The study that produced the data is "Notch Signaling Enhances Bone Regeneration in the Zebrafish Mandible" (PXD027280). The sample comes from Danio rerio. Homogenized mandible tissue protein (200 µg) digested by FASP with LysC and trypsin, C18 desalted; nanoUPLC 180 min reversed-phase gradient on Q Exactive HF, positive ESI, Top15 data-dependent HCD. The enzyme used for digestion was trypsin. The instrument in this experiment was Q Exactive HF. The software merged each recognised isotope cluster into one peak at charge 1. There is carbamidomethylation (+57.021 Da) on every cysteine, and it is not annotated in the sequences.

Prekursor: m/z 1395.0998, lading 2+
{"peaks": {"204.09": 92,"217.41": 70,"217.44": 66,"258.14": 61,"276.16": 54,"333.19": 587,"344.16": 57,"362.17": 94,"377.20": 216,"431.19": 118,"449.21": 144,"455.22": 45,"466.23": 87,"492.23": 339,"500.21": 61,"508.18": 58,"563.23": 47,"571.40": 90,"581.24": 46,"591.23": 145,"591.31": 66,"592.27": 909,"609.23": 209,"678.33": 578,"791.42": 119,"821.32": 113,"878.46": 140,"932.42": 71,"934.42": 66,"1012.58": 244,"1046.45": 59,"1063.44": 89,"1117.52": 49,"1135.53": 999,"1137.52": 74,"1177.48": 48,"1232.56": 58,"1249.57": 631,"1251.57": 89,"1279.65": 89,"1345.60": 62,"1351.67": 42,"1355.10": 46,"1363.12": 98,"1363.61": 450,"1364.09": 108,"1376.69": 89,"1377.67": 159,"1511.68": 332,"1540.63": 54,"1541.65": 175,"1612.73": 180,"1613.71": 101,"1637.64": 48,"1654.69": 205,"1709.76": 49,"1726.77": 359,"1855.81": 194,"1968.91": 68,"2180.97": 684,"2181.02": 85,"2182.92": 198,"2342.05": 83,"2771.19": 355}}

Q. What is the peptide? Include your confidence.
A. TPYSCPDLENTFDNPCSLSVDTEK
ID confidence: 99%

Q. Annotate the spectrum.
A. 276.16 = y2 +EK, 377.20 = y3 +T, 492.23 = y4 +D, 591.31 = y5 +V, 678.33 = y6 +S, 791.42 = y7 +L, 878.46 = y8 +S, 1135.53 = y10 +PC, 1249.57 = y11 +N, 1511.68 = y13 +FD, 1612.73 = y14 +T, 1726.77 = y15 +N, 1855.81 = y16 +E, 1968.91 = y17 +L, 2180.97 = y19 +PD, 362.17 = b3 +TPY, 449.21 = b4 +S, 609.23 = b5 +C, 821.32 = b7 +PD, 934.42 = b8 +L, 1063.44 = b9 +E, 1177.48 = b10 +N, 1540.63 = b13 +TFD, 1654.69 = b14 +N, 258.14 = y2-H2O, 1117.52 = y10-H2O, 1232.56 = y11-NH3, 1709.76 = y15-NH3, 344.16 = b3-H2O, 431.19 = b4-H2O, 591.23 = b5-H2O, 1637.64 = b14-NH3, 581.24 = a5, 455.22 = int PDLE

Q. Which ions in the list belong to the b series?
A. b3, b4, b5, b7, b8, b9, b10, b13 and b14.